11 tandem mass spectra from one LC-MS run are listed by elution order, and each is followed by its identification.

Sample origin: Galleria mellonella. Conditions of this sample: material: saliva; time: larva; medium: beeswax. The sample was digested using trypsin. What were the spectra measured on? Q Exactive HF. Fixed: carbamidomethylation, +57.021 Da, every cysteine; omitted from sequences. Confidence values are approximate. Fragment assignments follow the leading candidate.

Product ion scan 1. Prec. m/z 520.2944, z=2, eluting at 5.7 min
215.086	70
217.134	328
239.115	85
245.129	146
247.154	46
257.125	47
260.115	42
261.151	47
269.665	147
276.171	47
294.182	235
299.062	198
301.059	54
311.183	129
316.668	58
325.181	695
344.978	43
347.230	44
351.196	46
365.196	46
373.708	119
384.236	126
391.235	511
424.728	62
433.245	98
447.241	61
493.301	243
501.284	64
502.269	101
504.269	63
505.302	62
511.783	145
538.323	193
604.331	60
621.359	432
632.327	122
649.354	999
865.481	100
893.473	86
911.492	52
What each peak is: 294.182 y(2) +FK | 391.235 y(3) +P | 384.236 b(3) +RLN | 261.151 b(4) 2+ +H | 649.354 b(5) +Q | 325.181 b(5) 2+ | 373.708 b(6) 2+ +P | 893.473 b(7) +F | 447.241 b(7) 2+ | 276.171 y(2)-H2O | 501.284 y(4)-H2O | 502.269 y(4)-NH3 | 504.269 b(4)-NH3 | 632.327 b(5)-NH3 | 316.668 b(5)-NH3 2+ | 365.196 b(6)-NH3 2+ | 621.359 a(5) | 865.481 a(7) | 511.783 precursor-NH3 2+ | 217.134 int PF-CO | 245.129 int PF
Sequences that fit: {"RLNHQPFK": 0.95}
Elemental formula: C47H74N16O11
Order taken from the database: R1-N3

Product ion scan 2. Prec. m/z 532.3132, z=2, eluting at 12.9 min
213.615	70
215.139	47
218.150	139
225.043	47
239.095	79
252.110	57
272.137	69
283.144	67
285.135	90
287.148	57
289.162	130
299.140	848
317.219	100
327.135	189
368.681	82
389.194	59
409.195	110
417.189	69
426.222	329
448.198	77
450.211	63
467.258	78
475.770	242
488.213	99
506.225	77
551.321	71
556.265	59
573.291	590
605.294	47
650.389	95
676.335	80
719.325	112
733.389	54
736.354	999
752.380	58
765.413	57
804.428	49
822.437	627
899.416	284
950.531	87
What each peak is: 218.150 y(2) +AK | 317.219 y(3) +V | 551.321 y(5) +SF | 650.389 y(6) +V | 765.413 y(7) +D | 822.437 y(8) +G | 950.531 y(9) +K | 475.770 y(9) 2+ | 804.428 y(8)-H2O | 467.258 y(9)-NH3 2+
Sequences that fit: {"IKGDVSFVAK": 0.99}
Elemental formula: C49H82N12O14
Order taken from the database: S6-F7, A9-K10

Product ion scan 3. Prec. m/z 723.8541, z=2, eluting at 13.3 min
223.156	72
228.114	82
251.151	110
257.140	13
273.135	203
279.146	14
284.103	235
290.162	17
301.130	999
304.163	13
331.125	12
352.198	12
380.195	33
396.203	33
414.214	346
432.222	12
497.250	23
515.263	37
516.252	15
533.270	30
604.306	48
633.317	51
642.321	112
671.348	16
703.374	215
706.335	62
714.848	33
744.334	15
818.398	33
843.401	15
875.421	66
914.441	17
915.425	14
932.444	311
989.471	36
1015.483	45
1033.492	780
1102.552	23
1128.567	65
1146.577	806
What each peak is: 304.163 y(2) +ER | 432.222 y(3) +Q | 533.270 y(4) +T | 604.306 y(5) +A | 703.374 y(6) +V | 818.398 y(7) +D | 875.421 y(8) +G | 932.444 y(9) +G | 1033.492 y(10) +T | 1146.577 y(11) +L | 642.321 y(12) 2+ +H | 301.130 b(2) +YH | 414.214 b(3) +L | 515.263 b(4) +T | 744.334 b(7) +GGD | 843.401 b(8) +V | 914.441 b(9) +A | 1015.483 b(10) +T | 915.425 y(9)-NH3 | 1128.567 y(11)-H2O | 633.317 y(12)-H2O 2+ | 396.203 b(3)-H2O | 497.250 b(4)-H2O | 273.135 a(2) | 714.848 precursor-H2O 2+ | 223.156 int HL-CO | 251.151 int HL | 331.125 int TGGD | 352.198 int HLT
Sequences that fit: {"YHLTGGDVATQER": 0.99}
Elemental formula: C61H95N19O22
Order taken from the database: E12-R13

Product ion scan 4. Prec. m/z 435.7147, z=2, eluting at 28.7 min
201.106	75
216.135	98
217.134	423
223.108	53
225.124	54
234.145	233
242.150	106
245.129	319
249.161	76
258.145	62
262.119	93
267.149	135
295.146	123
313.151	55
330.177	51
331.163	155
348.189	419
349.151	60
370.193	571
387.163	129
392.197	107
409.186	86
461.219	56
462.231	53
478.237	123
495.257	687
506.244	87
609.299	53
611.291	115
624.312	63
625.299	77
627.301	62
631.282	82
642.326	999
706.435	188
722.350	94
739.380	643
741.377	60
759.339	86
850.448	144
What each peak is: 234.145 y(2) +SK | 348.189 y(3) +N | 495.257 y(4) +F | 642.326 y(5) +F | 739.380 y(6) +P | 370.193 y(6) 2+ | 216.135 y(2)-H2O | 330.177 y(3)-H2O | 331.163 y(3)-NH3 | 624.312 y(5)-H2O | 625.299 y(5)-NH3 | 313.151 y(5)-NH3 2+ | 722.350 y(6)-NH3 | 201.106 a(2) | 217.134 int PF-CO | 245.129 int PF | 262.119 int FN | 267.149 int FF-CO | 295.146 int FF | 349.151 int FNS | 392.197 int PFF | 409.186 int FFN | 506.244 int PFFN
Sequences that fit: {"MPFFNSK": 0.99}
Elemental formula: C41H59N9O10S
Order taken from the database: S6-K7

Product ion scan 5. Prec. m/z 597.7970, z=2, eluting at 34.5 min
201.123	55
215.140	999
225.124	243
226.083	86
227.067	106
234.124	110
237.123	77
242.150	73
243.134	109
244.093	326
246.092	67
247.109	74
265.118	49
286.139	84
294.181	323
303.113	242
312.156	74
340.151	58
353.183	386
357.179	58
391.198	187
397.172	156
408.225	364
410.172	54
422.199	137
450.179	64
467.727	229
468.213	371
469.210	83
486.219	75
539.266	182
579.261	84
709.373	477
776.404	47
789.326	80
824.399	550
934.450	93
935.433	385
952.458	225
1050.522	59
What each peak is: 294.181 y(2) +FK | 408.225 y(3) +N | 539.266 y(4) +M | 709.373 y(6) +IG | 824.399 y(7) +D | 952.458 y(8) +Q | 243.134 b(2) +EI | 486.219 b(4) +QD | 391.198 y(3)-NH3 | 579.261 y(5)-NH3 | 934.450 y(8)-H2O | 935.433 y(8)-NH3 | 467.727 y(8)-H2O 2+ | 225.124 b(2)-H2O | 353.183 b(3)-H2O | 468.213 b(4)-H2O | 215.140 a(2) | 242.150 int IQ | 244.093 int QD | 246.092 int MN | 286.139 int DIG | 303.113 int GMN | 357.179 int IQD | 450.179 int GMNF
Sequences that fit: {"EIQDIGMNFK": 0.99}
Elemental formula: C52H83N13O17S
Order taken from the database: E1-I2, I5-G6, F9-K10

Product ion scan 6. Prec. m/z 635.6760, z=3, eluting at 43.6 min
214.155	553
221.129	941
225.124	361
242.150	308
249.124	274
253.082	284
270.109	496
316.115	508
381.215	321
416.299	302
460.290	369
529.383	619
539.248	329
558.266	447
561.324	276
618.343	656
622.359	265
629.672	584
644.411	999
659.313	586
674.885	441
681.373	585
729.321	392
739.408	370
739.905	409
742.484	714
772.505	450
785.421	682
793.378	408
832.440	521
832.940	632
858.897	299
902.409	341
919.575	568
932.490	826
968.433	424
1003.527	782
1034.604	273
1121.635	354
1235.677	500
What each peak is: 416.299 y(3) +LKR | 529.383 y(4) +I | 644.411 y(5) +D | 772.505 y(6) +K | 919.575 y(7) +F | 460.290 y(7) 2+ | 1034.604 y(8) +D | 1121.635 y(9) +S | 561.324 y(9) 2+ | 1235.677 y(10) +N | 618.343 y(10) 2+ | 674.885 y(11) 2+ +I | 739.408 y(12) 2+ +E | 832.440 y(14) 2+ +GE | 242.150 b(2) +QL | 225.124 b(2)-NH3 | 539.248 b(5)-H2O | 968.433 b(9)-H2O | 214.155 a(2) | 629.672 precursor-H2O 3+ | 316.115 int GEE | 739.905 y(12) 2+ 13C | 832.940 y(14) 2+ 13C
Sequences that fit: {"QLGEEINSDFKDILKR": 0.99}
Elemental formula: C83H137N23O28
Order taken from the database: Q1-L2, G3-E4, L14-R16

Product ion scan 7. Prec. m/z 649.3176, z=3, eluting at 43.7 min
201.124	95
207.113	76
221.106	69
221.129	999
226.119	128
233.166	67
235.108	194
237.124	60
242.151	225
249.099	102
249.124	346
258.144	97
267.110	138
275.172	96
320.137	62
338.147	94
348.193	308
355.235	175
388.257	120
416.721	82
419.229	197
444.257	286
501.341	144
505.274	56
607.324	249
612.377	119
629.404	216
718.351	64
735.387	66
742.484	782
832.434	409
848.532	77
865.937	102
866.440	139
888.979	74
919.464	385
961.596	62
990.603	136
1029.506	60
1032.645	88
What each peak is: 444.257 y(4) | 607.324 y(5) +Y | 735.387 y(6) +Q | 832.434 y(7) +P | 416.721 y(7) 2+ | 919.464 y(8) +S | 718.351 y(6)-NH3
Sequences that fit: {"GSYTYDNLISPQYPTAR": 0.90}
Elemental formula: C87H128N22O29
Order taken from the database: G1-I9, P14-R17

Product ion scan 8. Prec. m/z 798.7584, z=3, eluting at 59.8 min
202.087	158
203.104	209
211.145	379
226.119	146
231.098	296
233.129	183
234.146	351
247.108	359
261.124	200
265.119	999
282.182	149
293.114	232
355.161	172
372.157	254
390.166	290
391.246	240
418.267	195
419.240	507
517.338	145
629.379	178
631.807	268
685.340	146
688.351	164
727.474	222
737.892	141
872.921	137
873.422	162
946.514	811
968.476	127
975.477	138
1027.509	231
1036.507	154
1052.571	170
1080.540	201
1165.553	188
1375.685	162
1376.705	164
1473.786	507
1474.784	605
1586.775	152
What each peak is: 234.146 y(2) +SK | 418.267 y(4) +AI | 517.338 y(5) +V | 727.474 y(7) +PI | 1473.786 y(13) | 946.514 y(17) 2+ | 293.114 b(2) +EY | 390.166 b(3) +P | 372.157 b(3)-H2O | 265.119 a(2) | 282.182 int IPA | 419.240 int PALH | 629.379 int PIPALH | 1474.784 y(13) 13C
Sequences that fit: {"EYPIPALHPELYDEPIVAISK": 0.90}
Elemental formula: C113H172N24O33
Order taken from the database: E1-Y2, P5-H8, P9-E14, P15-I16, A18-I19, S20-K21

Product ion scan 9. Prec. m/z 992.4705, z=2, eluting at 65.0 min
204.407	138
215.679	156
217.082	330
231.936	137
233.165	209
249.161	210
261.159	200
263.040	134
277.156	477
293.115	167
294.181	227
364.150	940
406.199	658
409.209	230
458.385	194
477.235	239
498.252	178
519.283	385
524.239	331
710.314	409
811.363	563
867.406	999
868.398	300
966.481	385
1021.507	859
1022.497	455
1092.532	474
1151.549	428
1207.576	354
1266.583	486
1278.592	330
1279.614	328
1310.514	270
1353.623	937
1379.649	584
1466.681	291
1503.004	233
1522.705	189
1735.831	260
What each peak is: 294.181 y(2) +FK | 409.209 y(3) +D | 524.239 y(4) +D | 710.314 y(5) +W | 811.363 y(6) +T | 1021.507 y(8) +PI | 1092.532 y(9) +A | 1207.576 y(10) +D | 1278.592 y(11) +A | 1379.649 y(12) +T | 217.082 b(2) +TD | 364.150 b(3) +F | 477.235 b(4) +L | 277.156 y(2)-NH3 | 233.165 int FL-CO | 261.159 int FL
Sequences that fit: {"TDFLQTADAPITWDDFK": 0.99}
Elemental formula: C91H130N20O30
Order taken from the database: T1-D2, P10-I11, F16-K17

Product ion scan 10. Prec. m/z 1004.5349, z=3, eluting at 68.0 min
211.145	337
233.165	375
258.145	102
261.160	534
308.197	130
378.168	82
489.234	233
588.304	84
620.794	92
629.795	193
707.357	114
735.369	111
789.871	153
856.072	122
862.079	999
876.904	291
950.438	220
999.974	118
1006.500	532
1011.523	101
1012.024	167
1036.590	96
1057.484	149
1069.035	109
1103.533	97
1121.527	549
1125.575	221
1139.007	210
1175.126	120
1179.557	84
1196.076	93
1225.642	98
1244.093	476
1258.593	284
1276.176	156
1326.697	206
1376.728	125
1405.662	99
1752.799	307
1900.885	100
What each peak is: 1036.590 y(8) | 1011.523 y(16) 2+ | 1069.035 y(17) 2+ +D | 1125.575 y(18) 2+ +L | 1175.126 y(19) 2+ +V | 1225.642 y(20) 2+ +T | 1276.176 y(21) 2+ +T | 1326.697 y(22) 2+ +T | 261.160 b(2) +LF | 258.145 y(2)-NH3 | 233.165 a(2) | 1012.024 y(16) 2+ 13C
Sequences that fit: {"LFVTTTVLDHYETALRDPIFYQLQK": 0.90}
Elemental formula: C141H215N33O40
Order taken from the database: L1-F2, H10-D17, P18-K25

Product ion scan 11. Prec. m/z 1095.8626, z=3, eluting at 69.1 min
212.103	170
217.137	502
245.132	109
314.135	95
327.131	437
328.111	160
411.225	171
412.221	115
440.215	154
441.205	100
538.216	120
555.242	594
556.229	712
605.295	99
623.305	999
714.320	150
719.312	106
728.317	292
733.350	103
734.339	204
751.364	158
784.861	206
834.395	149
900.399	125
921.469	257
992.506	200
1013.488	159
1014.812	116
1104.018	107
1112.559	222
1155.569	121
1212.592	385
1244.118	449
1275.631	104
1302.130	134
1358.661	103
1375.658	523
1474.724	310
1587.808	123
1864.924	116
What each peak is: 411.225 y(3) +TYK | 623.305 y(5) +PD | 751.364 y(6) +Q | 921.469 y(8) +GI | 992.506 y(9) +A | 1155.569 y(10) +Y | 1212.592 y(11) +G | 1375.658 y(12) +Y | 1474.724 y(13) +V | 1587.808 y(14) +L | 1244.118 y(22) 2+ | 245.132 b(2) +ML | 605.295 y(5)-H2O | 733.350 y(6)-H2O | 734.339 y(6)-NH3 | 217.137 a(2) | 212.103 int PN | 314.135 int PDT | 327.131 int PND | 440.215 int LPND | 555.242 int PNDLD
Sequences that fit: {"MLPNDLDPALSFCSHLVYGYAGIQPDTYK": 0.90}
Elemental formula: C149H221N35O45S2
Order taken from the database: M1-L2, P3-D7, P8-H15, G22-I23, P25-D26, T27-K29